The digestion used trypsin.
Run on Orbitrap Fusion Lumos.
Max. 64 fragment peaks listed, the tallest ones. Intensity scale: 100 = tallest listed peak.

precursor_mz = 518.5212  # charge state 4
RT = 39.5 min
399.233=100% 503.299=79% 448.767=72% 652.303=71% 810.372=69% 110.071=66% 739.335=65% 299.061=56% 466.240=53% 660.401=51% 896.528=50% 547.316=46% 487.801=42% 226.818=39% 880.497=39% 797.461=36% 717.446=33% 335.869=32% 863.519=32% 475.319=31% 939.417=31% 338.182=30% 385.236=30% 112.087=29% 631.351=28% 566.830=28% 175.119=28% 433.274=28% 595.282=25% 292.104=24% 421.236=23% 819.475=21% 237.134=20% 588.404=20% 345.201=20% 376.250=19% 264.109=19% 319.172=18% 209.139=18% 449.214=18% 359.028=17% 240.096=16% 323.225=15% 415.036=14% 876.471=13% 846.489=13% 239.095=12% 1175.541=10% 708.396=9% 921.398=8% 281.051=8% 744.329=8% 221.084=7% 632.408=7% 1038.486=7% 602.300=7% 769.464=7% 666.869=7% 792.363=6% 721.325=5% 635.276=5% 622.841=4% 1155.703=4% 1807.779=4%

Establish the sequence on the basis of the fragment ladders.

The precursor at m/z 518.5212 with charge 4+ has a neutral mass of 2070.056 Da.

Stepping through the y ions from the C-terminus, beginning from water plus a proton (19.018):
y1 175.119: +156.101 = R
y2 338.182: +163.063 = Y
y3 466.240: +128.058 = Q
y4 595.282: +129.042 = E
y5 652.303: +57.021 = G
y6 739.335: +87.032 = S
y7 810.372: +71.037 = A
y8 939.417: +129.045 = E
y9 1038.486: +99.069 = V
y10 1175.541: +137.055 = H
Final y -> MH+: 895.52 = unidentified residues

b ladder (N-terminus first), start = proton (1.007):
b1 433.274: +432.267 = Q with the terminal +304.21
b2 547.316: +114.042 = N
b3 660.401: +113.085 = L/I
b4 797.461: +137.060 = H
b5 896.528: +99.067 = V

Assigned peptide (tmtpro)-QNLHVHVEASGEQYR, theoretical mass 2070.057 Da. Telling L from I takes more than these masses.

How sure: 99%
Matched peaks: imm H = 110.07, imm R-NH3 = 112.09, y(1)+ = 175.12, int. HV-CO = 209.14, int. HV = 237.13, y(2)+ = 338.18, b(6)+++ = 345.20, b(4)++ = 399.23, b(8)+++ = 421.24, b(1)+ = 433.27, b(5)++ = 448.77, y(3)-NH3+ = 449.21, y(3)+ = 466.24, b(2)+ = 547.32, b(7)++ = 566.83, y(4)+ = 595.28, b(8)-NH3++ = 622.84, b(8)++ = 631.35, a(3)+ = 632.41, y(5)-NH3+ = 635.28, y(5)+ = 652.30, b(3)+ = 660.40, b(9)++ = 666.87, y(6)-H2O+ = 721.33, y(6)+ = 739.34, a(4)+ = 769.46, y(7)-H2O+ = 792.36, b(4)+ = 797.46, y(7)+ = 810.37, b(5)+ = 896.53, y(8)-H2O+ = 921.40, y(8)+ = 939.42, y(9)+ = 1038.49, y(10)+ = 1175.54